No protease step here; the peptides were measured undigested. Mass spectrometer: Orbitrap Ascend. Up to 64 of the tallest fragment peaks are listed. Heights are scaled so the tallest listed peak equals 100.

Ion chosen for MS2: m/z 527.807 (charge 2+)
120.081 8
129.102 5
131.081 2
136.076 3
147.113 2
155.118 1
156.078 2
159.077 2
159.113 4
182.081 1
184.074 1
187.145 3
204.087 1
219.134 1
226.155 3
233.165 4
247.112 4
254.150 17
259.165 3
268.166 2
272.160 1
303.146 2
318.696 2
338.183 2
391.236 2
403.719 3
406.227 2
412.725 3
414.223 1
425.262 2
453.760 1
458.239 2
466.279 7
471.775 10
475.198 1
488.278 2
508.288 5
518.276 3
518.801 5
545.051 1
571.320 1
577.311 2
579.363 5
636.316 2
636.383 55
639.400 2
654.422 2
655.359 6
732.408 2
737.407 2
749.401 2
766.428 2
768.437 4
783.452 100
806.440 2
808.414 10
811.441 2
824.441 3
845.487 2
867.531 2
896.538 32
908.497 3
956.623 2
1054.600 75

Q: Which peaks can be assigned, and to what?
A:
  120.081 immonium F
  129.102 y1-H2O
  131.081 a2
  136.076 immonium Y
  147.113 y1
  159.077 b2
  254.150 b3-H2O
  272.160 b3
  318.696 y5^2
  458.239 b5-H2O
  466.279 y3
  518.801 precursor-H2O^2
  571.320 b6-H2O
  579.363 y4
  636.383 y5
  766.428 y6-NH3
  783.452 y6
  896.538 y7
  908.497 b8
  1054.600 precursor

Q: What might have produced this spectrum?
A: GTIFGIYRK
Estimated confidence: confident

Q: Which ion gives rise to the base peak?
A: m/z: 783.452 | Ion: y6 | Description: the last 6 residues (FGIYRK), charge 1+

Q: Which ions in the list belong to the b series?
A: b2, b3 and b8.

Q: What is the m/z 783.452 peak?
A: mz=783.452; ion=y6; description=the last 6 residues (FGIYRK), charge 1+